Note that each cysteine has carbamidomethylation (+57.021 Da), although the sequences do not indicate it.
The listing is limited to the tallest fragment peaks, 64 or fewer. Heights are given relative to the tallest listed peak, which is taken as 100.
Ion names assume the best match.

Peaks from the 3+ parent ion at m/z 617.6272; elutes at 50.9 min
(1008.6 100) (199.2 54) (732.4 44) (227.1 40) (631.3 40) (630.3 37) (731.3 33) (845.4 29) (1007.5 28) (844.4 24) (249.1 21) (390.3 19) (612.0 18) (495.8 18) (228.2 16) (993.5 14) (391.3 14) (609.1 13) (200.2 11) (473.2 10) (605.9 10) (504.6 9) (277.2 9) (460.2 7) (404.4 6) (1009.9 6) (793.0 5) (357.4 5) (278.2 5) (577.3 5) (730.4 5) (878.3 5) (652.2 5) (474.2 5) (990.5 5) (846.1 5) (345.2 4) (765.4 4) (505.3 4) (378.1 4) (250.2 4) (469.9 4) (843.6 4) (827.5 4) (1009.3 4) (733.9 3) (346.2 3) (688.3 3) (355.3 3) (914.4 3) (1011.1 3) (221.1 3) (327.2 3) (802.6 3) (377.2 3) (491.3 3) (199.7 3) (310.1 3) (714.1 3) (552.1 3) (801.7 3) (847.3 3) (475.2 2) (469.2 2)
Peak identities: y_4 473.2 | y_7 +GSL 730.4 | y_8 +L 843.6 | y_9 +A 914.4 | b_2 +[Gln->pyro-Glu]-QH 249.1 | b_8 2+ 469.2 | b_9 +A 1008.6 | b_9 2+ 504.6 | b_9-H2O 990.5 | a_2 221.1 | precursor-H2O 3+ 612.0
Match: [Gln->pyro-Glu]-QHTDSFHTALGSLPNDK
P(correct): 0.90
PTMs: cyclisation to pyroglutamate on the N-terminus | Elemental formula: C80H119N23O28 | Mass error: +0.2 ppm | Share of listed intensity explained: 23% | Bonds covered: 5 of 16 | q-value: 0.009 | Protein: Importin-4 (Ipo4, Q8VI75) | Observed mass: 1849.860 Da

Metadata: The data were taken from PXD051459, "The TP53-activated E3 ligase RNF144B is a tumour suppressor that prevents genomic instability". Sample: Mus musculus. The study asks which proteins the TP53 target E3 ubiquitin ligase RNF144B controls during suppression of transformation. Oncogene-expressing (E1A and HRas G12V) mouse embryonic fibroblasts carrying a control shRNA against Renilla luciferase or an shRNA against Rnf144b were compared by label-free steady-state proteomics in three biological replicates each. Conditions of this sample: material: oncogene-expressing (E1A, HRas G12V) mouse embryonic fibroblasts; genotype: control shRNA (Renilla); medium: DMEM with 10% FBS. Digest: trypsin. Setup: Orbitrap Eclipse, HCD. Fragments were measured at unit resolution, so match them within 0.5 m/z.